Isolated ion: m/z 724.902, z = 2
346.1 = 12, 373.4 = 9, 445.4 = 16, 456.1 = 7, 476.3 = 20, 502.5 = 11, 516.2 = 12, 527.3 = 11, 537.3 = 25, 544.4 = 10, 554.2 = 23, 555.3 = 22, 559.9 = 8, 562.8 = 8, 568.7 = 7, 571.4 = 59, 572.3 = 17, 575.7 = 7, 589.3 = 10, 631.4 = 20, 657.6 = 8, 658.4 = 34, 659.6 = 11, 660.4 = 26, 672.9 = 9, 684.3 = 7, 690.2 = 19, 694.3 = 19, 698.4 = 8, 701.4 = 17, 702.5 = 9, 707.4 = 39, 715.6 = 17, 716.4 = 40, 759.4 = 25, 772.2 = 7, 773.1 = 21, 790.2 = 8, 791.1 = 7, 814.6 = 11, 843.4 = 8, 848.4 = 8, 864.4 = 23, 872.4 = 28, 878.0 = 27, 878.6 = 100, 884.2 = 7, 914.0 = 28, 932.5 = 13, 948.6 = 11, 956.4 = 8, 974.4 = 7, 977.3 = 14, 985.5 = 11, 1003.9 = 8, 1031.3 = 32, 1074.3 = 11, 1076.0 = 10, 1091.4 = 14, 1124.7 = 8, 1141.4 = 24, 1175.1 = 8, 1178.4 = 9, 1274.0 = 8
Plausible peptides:
  INFAMLTGVEVVR (99%)
Calculated monoisotopic mass: 1447.7857 Da
Matched intensity: 14%
Backbone bonds with an ion: 5 of 12
Peak annotations: y6 658.4, y8 872.4, y7 759.4, b6 690.2, y6 M+1 659.6, y9^2 or y4 502.5, y9-H2O 985.5, y3 373.4, b8 848.4

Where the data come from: Taxonomy: Oryza sativa. Recorded for this sample: material: undifferentiated cultured cells; extract: tryptic digest; fraction: IEF fraction 4. The digest was prepared with trypsin. Data were collected on LTQ Orbitrap. Fragment m/z values are accurate only to about 0.5.